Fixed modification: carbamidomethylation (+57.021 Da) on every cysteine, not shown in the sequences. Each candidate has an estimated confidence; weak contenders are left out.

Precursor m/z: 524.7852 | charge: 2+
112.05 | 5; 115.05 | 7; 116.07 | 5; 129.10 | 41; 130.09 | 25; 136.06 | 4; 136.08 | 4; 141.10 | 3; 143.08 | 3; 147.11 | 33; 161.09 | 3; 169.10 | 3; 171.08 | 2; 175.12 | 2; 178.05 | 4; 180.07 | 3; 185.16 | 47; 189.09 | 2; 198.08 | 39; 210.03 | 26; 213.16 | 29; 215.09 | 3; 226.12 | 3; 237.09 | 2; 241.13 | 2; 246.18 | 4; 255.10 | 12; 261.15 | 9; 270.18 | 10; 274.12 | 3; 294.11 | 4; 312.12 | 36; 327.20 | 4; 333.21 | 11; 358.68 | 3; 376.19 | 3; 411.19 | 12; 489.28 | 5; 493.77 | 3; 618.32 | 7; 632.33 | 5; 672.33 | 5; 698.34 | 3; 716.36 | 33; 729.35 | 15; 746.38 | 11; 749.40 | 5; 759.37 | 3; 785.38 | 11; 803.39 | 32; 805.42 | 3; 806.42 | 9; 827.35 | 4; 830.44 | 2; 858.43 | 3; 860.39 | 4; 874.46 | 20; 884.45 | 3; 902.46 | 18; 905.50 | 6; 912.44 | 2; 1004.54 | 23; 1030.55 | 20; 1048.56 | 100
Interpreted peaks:
y1: 147.11
y2: 246.18
y3: 333.21
y7: 749.40
y8: 905.50
b6: 716.36
b6++: 358.68
b7: 803.39
b8: 902.46
y1-H2O: 129.10
y1-NH3: 130.09
b6-H2O: 698.34
b7-H2O: 785.38
b8-H2O: 884.45
a1: 116.07
a8: 874.46
precursor: 1048.56
Putative IDs:
  (ac)-TRLTSDSVK (confidence 70%)
Precursor neutral mass: 1047.556 Da

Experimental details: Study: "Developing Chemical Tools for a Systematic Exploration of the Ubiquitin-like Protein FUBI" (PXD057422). Sample: Homo sapiens. Conditions of this sample: strain: HEK293T; material: cell lysate pulldown; extract: neutravidin affinity pulldown. For digestion, trypsin was used. The mass spectrometer used for acquisition was Orbitrap Exploris 480. Peaks come from MaxQuant's processed lists, in which most multiply charged fragments are given as 1+.